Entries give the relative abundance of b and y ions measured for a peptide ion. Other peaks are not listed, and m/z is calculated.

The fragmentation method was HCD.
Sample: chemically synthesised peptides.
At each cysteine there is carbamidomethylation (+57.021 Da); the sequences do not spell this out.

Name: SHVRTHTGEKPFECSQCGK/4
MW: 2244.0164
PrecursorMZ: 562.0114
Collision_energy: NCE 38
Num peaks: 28
147.11 243 y1
204.13 336 y2
225.10 999 b2
240.13 178 b6+++
324.17 139 b3
359.69 146 b6++
364.16 717 y3
410.21 158 b7++
410.88 56 b11+++
438.73 115 b8++
480.27 95 b4
492.22 114 y4
503.25 367 b9++
556.26 94 b14+++
556.73 251 y9++
567.29 169 b10++
579.26 497 y5
581.32 85 b5
674.32 236 y17+++
718.37 212 b6
739.29 640 y6
753.88 101 b13++
764.33 87 y13++
868.33 382 y7
877.41 93 b15++
1005.49 183 b9
1015.40 329 y8
1112.45 512 y9

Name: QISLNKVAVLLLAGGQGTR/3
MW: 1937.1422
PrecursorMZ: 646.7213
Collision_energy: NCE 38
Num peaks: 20
175.12 115 y1
242.15 84 b2
329.18 12 b3
333.19 64 y3
461.25 12 y4
477.29 29 b9++
518.27 130 y5
556.31 32 b5
575.29 735 y6
646.33 999 y7
684.40 25 b6
759.41 494 y8
783.47 14 b7
854.51 56 b8
872.49 255 y9
953.58 79 b9
985.58 94 y10
1066.66 43 b10
1084.65 39 y11
1155.68 63 y12

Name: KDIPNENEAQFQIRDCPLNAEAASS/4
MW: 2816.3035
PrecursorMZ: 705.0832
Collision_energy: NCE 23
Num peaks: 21
106.05 552 y1
193.08 999 y2
357.21 672 b3
470.72 352 b8++
506.24 348 b9++
568.31 154 b5
570.27 320 b10++
643.80 193 b11++
685.99 377 b17+++
697.35 294 b6
764.38 365 b13++
785.38 879 b20+++
828.39 190 b21+++
842.43 229 b14++
852.07 250 b22+++
903.93 250 y16++
940.44 363 b8
979.95 540 b16++
1011.47 262 b9
1085.02 265 b18++
1142.04 217 b19++

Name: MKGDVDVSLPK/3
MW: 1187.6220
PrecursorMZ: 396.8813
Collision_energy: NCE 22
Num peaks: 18
147.11 172 y1
216.60 20 b4++
222.64 27 y4++
244.17 691 y2
260.14 26 b2
272.18 69 y5++
323.65 213 b6++
357.25 182 y3
379.23 77 y7++
432.19 130 b4
444.28 999 y4
529.30 146 y10++
531.26 133 b5
543.35 351 y5
646.29 956 b6
658.38 145 y6
745.35 89 b7
832.39 18 b8